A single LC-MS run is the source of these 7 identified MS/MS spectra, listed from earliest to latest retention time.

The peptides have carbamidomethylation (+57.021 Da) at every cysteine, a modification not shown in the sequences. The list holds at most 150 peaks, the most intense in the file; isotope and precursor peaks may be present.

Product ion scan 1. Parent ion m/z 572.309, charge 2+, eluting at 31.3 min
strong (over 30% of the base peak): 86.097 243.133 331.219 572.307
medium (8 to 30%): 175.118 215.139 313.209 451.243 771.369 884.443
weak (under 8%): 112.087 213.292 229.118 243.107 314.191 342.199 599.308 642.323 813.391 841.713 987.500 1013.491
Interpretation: IEIENVDRR
Estimated confidence: confident
Precursor neutral mass: 1142.603 Da
Marked peaks: 175.118 -> y1, 331.219 -> y2, 451.243 -> y7^2+, 243.133 -> b2, 599.308 -> b5, 813.391 -> b7, 313.209 -> y2-H2O, 314.191 -> y2-NH3, 642.323 -> y5-NH3, 771.369 -> y6-NH3, 1013.491 -> y8-NH3, 215.139 -> a2, 572.307 -> precursor^2+, 86.097 -> immonium L/I, 112.087 -> immonium R-NH3

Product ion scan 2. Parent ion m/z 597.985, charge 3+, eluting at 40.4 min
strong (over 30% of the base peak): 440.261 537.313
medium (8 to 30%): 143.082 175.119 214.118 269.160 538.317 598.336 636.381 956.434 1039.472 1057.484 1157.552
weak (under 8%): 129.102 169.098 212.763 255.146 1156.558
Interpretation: AAAAVDRDGETVVPPAPR
Estimated confidence: probable
Precursor neutral mass: 1790.933 Da
Marked peaks: 175.119 -> y1, 440.261 -> y4, 537.313 -> y5, 269.160 -> y5^2+, 636.381 -> y6, 143.082 -> b2, 214.118 -> b3, 956.434 -> b10, 1057.484 -> b11, 1156.558 -> b12, 255.146 -> y2-NH3, 1039.472 -> b11-H2O, 169.098 -> int. PA, 538.317 -> y5 isotope, 1157.552 -> b12 isotope

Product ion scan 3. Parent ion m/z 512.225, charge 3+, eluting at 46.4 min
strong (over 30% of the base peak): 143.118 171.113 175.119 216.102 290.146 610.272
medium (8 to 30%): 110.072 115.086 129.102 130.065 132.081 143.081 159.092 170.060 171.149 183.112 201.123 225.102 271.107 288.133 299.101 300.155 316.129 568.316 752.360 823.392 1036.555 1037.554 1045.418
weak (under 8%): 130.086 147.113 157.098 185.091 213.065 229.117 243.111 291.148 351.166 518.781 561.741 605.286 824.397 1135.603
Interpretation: WEPSMEEAERDR
Estimated confidence: probable
Precursor neutral mass: 1533.653 Da
Marked peaks: 175.119 -> y1, 290.146 -> y2, 561.741 -> y9^2+, 610.272 -> y10^2+, 316.129 -> b2, 288.133 -> a2, 159.092 -> immonium W, 291.148 -> y2 isotope

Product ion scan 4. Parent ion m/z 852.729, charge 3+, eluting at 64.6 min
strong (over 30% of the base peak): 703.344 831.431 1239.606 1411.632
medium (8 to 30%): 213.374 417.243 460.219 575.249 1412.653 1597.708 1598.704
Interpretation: AMKEDGVDIWGDGSTYKGNDIER
Estimated confidence: probable
Precursor neutral mass: 2555.165 Da
Marked peaks: 417.243 -> y3, 703.344 -> y6, 831.431 -> y7, 1239.606 -> y11, 1411.632 -> y13, 1597.708 -> y14, 460.219 -> b4, 575.249 -> b5, 1598.704 -> y14 isotope

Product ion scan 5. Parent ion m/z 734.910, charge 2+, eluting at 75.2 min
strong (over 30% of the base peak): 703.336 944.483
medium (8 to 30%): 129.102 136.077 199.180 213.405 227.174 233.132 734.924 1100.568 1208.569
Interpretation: LLAAGVQLPGTTDGR
Estimated confidence: probable
Precursor neutral mass: 1467.805 Da
Marked peaks: 703.336 -> y7, 944.483 -> y9, 1100.568 -> y11, 227.174 -> b2, 199.180 -> a2

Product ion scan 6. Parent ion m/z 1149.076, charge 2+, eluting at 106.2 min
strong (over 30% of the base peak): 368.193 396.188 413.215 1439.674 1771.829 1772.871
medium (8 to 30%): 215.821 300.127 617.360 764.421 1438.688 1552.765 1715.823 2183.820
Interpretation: GGQGLIGYIDSSQAADFSAVNVK
Estimated confidence: probable
Precursor neutral mass: 2296.137 Da
Marked peaks: 617.360 -> y6, 764.421 -> y7, 1438.688 -> y14, 1771.829 -> y17, 300.127 -> b4, 413.215 -> b5, 396.188 -> b5-NH3

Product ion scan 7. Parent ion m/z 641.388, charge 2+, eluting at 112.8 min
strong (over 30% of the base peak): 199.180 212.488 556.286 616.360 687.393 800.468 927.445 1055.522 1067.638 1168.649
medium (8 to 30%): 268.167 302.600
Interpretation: ITGPLIAWALAR
Estimated confidence: probable
Precursor neutral mass: 1280.761 Da
Marked peaks: 616.360 -> y5, 687.393 -> y6, 800.468 -> y7, 1067.638 -> y10, 268.167 -> int. GPL

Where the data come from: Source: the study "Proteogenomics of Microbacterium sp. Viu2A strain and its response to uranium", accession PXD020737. Derived from Microbacterium sp. Experimental condition: strain: Viu2A. Digestion: trypsin. Acquired on Q Exactive HF.